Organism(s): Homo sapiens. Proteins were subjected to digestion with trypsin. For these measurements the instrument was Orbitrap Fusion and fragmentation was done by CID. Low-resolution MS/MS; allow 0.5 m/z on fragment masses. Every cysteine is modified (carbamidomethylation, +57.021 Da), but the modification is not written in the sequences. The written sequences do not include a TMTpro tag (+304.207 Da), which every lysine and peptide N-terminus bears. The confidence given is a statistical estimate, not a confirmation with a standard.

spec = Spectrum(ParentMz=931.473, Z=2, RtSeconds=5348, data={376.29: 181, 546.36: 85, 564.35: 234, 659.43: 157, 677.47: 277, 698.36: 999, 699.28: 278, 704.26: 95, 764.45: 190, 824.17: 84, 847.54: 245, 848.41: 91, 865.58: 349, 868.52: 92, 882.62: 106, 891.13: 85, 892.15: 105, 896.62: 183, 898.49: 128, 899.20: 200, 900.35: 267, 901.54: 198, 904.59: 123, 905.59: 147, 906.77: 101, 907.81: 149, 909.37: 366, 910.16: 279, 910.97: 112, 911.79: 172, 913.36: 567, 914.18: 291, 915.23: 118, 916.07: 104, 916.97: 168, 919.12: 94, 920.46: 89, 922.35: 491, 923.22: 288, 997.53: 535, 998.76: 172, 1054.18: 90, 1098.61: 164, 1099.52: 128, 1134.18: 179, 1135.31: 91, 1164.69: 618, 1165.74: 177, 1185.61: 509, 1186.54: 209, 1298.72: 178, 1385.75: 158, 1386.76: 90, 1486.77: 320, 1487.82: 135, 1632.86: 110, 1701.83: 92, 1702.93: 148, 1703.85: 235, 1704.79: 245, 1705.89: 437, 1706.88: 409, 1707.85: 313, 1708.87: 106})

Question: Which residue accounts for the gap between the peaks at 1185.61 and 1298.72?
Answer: Delta = 113.11; match: leucine or isoleucine (L/I) (residue mass 113.08).

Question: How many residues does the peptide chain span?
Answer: A total of 15 residues.

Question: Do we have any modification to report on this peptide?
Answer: No, none to report.

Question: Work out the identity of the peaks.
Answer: 698.36 -> y6, 900.35 -> y8, 997.53 -> y9, 1098.61 -> y10, 1185.61 -> y11, 1298.72 -> y12, 1385.75 -> y13, 1486.77 -> y14, 376.29 -> b1, 564.35 -> b3, 677.47 -> b4, 764.45 -> b5, 865.58 -> b6, 1164.69 -> b9, 546.36 -> b3-H2O, 659.43 -> b4-H2O, 847.54 -> b6-H2O, 922.35 -> prec-H2O 2+, 699.28 -> y6 isotope, 848.41 -> b6-H2O isotope, 901.54 -> y8 isotope, 1099.52 -> y10 isotope, 1165.74 -> b9 isotope, 1186.54 -> y11 isotope, 1386.76 -> y13 isotope, 1487.82 -> y14 isotope

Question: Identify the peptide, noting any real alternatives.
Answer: ATSISTPSDSYSSVR
Confidence: 0.99

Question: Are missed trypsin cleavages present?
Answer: Missed sites: 0.